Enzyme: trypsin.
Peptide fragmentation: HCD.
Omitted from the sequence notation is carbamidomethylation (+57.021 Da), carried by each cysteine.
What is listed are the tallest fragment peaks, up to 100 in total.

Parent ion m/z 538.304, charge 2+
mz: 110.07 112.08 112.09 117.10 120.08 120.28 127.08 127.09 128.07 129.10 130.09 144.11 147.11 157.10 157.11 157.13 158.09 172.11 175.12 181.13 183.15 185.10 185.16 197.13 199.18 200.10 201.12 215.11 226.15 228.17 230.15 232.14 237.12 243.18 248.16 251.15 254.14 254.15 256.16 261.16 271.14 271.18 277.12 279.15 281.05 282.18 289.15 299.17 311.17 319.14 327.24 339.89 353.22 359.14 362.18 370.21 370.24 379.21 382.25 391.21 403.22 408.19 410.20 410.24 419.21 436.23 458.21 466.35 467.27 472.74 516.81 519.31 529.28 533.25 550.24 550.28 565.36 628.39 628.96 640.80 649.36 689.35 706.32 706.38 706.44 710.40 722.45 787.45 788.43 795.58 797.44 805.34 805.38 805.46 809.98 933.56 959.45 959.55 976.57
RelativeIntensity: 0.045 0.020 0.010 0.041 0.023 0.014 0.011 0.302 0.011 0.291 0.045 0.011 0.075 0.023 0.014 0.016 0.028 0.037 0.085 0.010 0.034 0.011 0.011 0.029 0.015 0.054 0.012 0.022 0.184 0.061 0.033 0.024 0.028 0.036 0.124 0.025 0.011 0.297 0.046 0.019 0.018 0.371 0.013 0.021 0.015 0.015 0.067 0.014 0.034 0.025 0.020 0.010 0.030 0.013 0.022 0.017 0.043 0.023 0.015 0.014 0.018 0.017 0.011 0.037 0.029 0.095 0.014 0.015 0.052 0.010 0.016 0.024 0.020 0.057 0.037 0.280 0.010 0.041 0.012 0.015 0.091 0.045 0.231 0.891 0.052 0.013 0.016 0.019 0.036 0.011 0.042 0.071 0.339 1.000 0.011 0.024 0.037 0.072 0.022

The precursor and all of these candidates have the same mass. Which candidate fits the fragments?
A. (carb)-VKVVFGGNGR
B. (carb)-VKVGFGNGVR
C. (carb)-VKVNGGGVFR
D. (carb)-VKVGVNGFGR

(carb)-VKVGVNGFGR, labeled D.

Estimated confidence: 0.99
Explained peaks:
112.09  immonium R-NH3
120.08  immonium F
157.11  y1-H2O
158.09  y1-NH3
175.12  y1
215.11  y2-NH3
232.14  y2
243.18  a2
254.15  b2-NH3
256.16  internal VGV
271.14  internal GVN
271.18  b2
319.14  internal NGF
353.22  b3-NH3
362.18  y3-NH3
370.24  b3
379.21  y3
403.22  y8++
410.24  b4-NH3
419.21  y4-NH3
436.23  y4
467.27  y9++
533.25  y5-NH3
550.28  y5